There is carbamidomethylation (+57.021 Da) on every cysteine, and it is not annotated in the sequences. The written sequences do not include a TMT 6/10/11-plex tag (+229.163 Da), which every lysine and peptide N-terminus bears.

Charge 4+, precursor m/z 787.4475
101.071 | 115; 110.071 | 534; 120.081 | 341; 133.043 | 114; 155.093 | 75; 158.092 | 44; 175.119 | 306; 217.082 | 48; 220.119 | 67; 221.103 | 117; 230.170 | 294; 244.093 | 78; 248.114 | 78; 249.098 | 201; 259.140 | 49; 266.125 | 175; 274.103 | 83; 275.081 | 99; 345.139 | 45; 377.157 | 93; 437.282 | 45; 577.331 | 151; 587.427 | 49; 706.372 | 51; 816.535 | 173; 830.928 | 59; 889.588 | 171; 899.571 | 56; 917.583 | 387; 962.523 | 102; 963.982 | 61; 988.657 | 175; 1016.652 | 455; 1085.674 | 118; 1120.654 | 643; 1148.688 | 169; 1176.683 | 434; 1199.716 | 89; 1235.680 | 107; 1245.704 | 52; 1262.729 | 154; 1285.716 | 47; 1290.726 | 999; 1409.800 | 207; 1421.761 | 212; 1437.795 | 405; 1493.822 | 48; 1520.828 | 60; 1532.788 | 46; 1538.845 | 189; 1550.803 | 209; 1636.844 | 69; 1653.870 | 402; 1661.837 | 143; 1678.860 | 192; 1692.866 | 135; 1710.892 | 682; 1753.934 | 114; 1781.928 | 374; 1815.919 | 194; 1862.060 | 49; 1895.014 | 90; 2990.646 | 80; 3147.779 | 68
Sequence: GTPEKANEPVKTETMTVSSLAIR, tentative
Precursor neutral mass: 3145.761 Da
Peak assignments:
m/z 175.119: y1
m/z 1862.060: y15
m/z 1285.716: b8
m/z 158.092: y1-NH3
m/z 1421.761: b21-NH3^2+
m/z 230.170: intact tag

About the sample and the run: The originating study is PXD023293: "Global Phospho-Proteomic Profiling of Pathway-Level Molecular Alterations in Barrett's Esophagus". Species of origin: Homo sapiens. The proteins had been digested by trypsin. These spectra were measured on Q Exactive HF-X. The peak lists were processed by MaxQuant, which moves fragments of known charge to their 1+ m/z.